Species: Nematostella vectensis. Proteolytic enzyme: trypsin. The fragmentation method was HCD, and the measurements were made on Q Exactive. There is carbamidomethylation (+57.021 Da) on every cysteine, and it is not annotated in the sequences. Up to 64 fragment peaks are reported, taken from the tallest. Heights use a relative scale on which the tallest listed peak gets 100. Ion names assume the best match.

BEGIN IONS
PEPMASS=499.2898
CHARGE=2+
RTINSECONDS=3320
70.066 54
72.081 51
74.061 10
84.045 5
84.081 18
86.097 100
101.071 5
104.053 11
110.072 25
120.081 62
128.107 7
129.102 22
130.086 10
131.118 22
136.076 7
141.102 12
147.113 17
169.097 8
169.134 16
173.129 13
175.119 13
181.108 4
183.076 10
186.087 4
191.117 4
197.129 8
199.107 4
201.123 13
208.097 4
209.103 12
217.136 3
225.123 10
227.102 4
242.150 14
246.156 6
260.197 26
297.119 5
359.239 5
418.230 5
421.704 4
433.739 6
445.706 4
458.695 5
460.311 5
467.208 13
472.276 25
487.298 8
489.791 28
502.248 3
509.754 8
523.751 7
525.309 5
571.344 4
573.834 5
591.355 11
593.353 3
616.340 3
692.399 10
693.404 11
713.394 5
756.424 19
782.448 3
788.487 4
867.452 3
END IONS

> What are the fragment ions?
- 147.113: y1
- 260.197: y2
- 472.276: y4
- 571.344: y5
- 756.424: y7
- 242.150: b2
- 129.102: y1-H2O
- 130.086: y1-NH3
- 867.452: y8-NH3
- 433.739: y8-H2O++
- 225.123: b2-NH3
- 169.134: internal VP-CO
- 186.087: internal QG
- 197.129: internal VP
- 70.066: immonium P
- 72.081: immonium V
- 84.045: immonium Q-NH3
- 84.081: immonium K-NH3
- 86.097: immonium L/I
- 101.071: immonium Q

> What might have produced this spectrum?
#1 LQGQVPDLK (confident)

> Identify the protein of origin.
Prefoldin subunit 3 (NEMVEDRAFT_v1g176056, A7T0Y5), residues 70 to 78.

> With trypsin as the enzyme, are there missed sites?
There are none.

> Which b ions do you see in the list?
b2.